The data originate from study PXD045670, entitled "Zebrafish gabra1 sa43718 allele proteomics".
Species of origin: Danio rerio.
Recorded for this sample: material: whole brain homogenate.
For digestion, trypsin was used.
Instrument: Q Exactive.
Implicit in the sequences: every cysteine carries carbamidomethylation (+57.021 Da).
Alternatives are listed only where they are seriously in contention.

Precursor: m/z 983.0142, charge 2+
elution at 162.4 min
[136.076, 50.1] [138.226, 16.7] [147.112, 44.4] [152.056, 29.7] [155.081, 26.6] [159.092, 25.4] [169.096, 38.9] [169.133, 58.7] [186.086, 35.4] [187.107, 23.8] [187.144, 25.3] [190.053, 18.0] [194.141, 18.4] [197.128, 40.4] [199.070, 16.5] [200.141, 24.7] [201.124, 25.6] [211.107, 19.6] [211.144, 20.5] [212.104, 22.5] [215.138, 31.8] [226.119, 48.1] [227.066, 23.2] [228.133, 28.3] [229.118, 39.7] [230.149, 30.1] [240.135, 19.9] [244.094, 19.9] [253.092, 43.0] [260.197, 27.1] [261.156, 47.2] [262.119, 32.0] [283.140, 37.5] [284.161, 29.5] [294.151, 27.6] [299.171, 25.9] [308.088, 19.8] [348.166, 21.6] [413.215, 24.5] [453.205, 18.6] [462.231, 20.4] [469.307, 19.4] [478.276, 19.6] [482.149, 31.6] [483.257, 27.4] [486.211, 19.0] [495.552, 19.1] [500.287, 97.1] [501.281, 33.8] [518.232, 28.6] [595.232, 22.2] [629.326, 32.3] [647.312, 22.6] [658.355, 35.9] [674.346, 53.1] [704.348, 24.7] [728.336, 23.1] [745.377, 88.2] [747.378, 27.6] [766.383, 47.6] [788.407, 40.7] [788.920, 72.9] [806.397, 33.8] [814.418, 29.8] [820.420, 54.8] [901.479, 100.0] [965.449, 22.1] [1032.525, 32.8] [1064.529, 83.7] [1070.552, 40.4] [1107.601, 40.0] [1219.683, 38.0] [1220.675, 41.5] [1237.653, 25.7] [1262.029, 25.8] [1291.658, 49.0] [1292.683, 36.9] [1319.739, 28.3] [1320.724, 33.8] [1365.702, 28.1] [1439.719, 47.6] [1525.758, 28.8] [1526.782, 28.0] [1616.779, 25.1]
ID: ATAPVSFNLYGVASSPAANK
Estimated confidence: high, 90%
Could also be: none found
Mods: none
Molecular formula: C88H137N23O28
Calculated monoisotopic mass: 1964.0003 Da
Share of listed intensity explained: 33%
Bonds covered: 10 of 19
Taxon: Danio rerio
Assignments:
136.076,imm Y
147.112,y1
155.081,b2-H2O
226.119,b3-H2O
228.133,GVA internal
240.135,PAA internal
261.156,y2
284.161,PVS internal
462.231,SFNL internal
483.257,y5-NH3
500.287,y5
658.355,PVSFNL internal
674.346,b7
745.377,y8
788.407,b8
901.479,b9
1064.529,b10
1291.658,b13
1525.758,y15
1616.779,b17-NH3